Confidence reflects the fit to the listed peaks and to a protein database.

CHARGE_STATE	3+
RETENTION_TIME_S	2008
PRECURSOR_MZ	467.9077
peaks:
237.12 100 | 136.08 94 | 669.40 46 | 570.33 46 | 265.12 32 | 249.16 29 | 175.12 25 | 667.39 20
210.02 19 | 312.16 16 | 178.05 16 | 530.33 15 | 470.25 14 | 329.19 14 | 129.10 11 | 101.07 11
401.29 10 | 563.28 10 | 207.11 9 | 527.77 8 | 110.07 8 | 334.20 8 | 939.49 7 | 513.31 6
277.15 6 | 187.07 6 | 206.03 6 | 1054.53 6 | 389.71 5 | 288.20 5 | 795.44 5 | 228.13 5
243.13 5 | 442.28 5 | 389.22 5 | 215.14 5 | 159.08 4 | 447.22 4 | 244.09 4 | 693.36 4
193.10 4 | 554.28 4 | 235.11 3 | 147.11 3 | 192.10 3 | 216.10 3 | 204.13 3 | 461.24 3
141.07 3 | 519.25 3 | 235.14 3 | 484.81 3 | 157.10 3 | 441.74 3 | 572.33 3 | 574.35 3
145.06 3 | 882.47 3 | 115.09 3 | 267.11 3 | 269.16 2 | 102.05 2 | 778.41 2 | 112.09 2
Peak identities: {"Imm-Q": 101.07, "Imm-E": 102.05, "Imm-H": 110.07, "Imm-R-NH3": 112.09, "Imm-Y": 136.08, "internal-GS": 145.06, "internal-AD-CO": 159.08, "y1": 175.12, "internal-AD": 187.07, "internal-YA-CO": 207.11, "internal-EL-CO": 215.14, "internal-SQ": 216.10, "internal-YA": 235.11, "internal-EL": 243.13, "internal-ADG": 244.09, "a2": 249.16, "internal-HE": 267.11, "b2": 277.15, "y2": 288.20, "y5²⁺": 334.20, "y6-H2O²⁺": 389.22, "y6-NH3²⁺": 389.71, "y3": 401.29, "y7²⁺": 441.74, "y8-H2O²⁺": 461.24, "y8²⁺": 470.25, "y9-NH3²⁺": 519.25, "y9²⁺": 527.77, "y4": 530.33, "y10-H2O²⁺": 554.28, "y10²⁺": 563.28, "y5": 667.39, "y6-NH3": 778.41, "y6": 795.44, "y7": 882.47, "y8": 939.49, "y9": 1054.53}
Peptide: LYADGSQHELIR (confidence 0.99)
Elemental formula: C61H96N18O20
Theoretical neutral mass: 1400.7048 Da
Intensity explained: 49%
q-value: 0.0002
Protein match: 3-oxoacyl-[acyl-carrier-protein] synthase 3 (fabH, A0A0K2G958)
Organism: Nitrospira moscoviensis
Neutral mass: 1400.701 Da
Residues whose order the peaks leave open: L1-Y2

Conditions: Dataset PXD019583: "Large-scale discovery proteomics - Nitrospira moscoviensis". The sample was taken from Nitrospira moscoviensis. Sample details: run type: fraction series; strain: M-1; genome: NZ_CP011801.1; material: cells; medium: NOB mineral salts medium with nitrite; setting: membrane bioreactor, steady state; extract: soluble protein fraction, high pH reversed-phase fractionated; fraction: high pH fraction 3. The peptides result from digestion with trypsin. The experiment used Q Exactive as its mass spectrometer.